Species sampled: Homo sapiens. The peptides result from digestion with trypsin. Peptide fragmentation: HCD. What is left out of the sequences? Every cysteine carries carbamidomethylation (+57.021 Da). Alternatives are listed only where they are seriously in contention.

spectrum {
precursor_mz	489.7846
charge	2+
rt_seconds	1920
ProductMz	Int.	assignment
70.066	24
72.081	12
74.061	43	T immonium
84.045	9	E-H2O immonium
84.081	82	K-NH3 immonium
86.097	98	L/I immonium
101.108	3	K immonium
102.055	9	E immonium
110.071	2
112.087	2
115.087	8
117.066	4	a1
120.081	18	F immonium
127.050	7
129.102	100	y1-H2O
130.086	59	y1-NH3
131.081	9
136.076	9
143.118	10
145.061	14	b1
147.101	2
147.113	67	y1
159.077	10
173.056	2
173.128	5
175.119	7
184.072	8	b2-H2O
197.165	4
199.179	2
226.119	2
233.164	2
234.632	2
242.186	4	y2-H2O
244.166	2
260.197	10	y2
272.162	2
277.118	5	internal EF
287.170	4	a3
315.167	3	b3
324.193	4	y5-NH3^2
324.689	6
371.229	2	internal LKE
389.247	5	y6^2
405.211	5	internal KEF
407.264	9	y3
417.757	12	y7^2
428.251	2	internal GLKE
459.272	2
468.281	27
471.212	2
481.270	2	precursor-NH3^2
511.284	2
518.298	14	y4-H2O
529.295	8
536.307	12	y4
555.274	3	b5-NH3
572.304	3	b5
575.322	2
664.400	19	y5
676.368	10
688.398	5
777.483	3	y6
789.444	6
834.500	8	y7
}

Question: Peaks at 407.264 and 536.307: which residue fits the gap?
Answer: Here the gap is 129.043, a match for glutamate (E) with its residue mass of 129.043.

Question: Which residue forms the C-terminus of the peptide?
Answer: Lysine [K].

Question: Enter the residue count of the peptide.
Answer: 8 residues long.

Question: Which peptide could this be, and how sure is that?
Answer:
  [+43.0058]-TGLKEFLK (0.99)

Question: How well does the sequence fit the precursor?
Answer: The theoretical m/z is 489.7846, which gives an error of +0.1 ppm.

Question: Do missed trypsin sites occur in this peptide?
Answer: Yes; the enzyme missed 1, after K4.

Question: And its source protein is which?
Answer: Apolipoprotein B-100 (APOB, P04114), residues 3156 to 3163.